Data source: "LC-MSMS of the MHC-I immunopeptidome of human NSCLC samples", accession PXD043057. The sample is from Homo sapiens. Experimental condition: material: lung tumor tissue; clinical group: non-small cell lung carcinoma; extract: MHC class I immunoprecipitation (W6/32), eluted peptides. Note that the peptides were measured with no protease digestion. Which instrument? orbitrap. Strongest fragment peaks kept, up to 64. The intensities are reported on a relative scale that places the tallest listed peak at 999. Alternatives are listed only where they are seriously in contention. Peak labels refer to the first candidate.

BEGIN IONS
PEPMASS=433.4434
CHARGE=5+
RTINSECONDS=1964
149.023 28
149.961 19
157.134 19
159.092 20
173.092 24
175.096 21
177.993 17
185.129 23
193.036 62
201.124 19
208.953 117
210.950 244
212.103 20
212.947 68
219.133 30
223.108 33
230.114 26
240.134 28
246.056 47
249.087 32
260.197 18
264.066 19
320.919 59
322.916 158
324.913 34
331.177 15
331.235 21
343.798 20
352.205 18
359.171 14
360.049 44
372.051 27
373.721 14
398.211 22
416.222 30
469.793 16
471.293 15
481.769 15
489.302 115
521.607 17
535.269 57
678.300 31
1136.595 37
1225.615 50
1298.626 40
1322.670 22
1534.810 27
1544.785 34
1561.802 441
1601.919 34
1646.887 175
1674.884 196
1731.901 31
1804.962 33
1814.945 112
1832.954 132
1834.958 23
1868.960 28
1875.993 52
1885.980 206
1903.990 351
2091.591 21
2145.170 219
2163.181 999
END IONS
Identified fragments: 2163.181 = precursor+, 1561.802 = b12+, 1903.990 = b16+, 1885.980 = b16-H2O+, 1674.884 = b13+, 1646.887 = a13+, 1832.954 = b15+, 489.302 = y5+, 1814.945 = b15-H2O+, 1875.993 = a16+, 1225.615 = b9+, 1544.785 = b12-NH3+, 1804.962 = a15+, 223.108 = b2-NH3+, 1731.901 = b14+, 678.300 = b5+, 240.134 = b2+, 230.114 = GTA internal, 331.235 = y3+, 159.092 = imm(W), 212.103 = GTA-H2O internal, 260.197 = y2+, 469.793 = y9++, 471.293 = y5-H2O+
Leading candidate: [-17.0265]-QKWHDKQYKKAHLGTALK
Est. probability: 90%
Monoisotopic mass: 2162.1749 Da; Precursor error: +2.6 ppm; Bond coverage: 8 of 17; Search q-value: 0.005; From protein: Small ribosomal subunit protein uS12 (RPS23, P62266); Organism: Homo sapiens; Neutral mass: 2162.181 Da; Stretches of unproven order: Q1-K2, W3-D5, K6-K9, K10-H12, L17-K18